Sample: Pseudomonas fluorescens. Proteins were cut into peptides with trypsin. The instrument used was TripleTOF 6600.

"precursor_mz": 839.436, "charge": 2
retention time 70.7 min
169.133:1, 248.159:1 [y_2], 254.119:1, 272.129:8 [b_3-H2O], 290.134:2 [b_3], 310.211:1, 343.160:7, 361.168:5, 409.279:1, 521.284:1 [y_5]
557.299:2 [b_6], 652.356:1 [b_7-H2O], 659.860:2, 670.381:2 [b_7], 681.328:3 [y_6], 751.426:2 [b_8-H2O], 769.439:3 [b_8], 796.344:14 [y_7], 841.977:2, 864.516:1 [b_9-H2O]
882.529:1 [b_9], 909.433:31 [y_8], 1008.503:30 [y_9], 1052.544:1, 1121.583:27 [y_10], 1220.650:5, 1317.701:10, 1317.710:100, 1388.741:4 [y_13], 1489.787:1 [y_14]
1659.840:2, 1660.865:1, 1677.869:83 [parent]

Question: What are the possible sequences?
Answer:
* TSTVPALVLDC[Carbamidomethyl]SSVTK - confident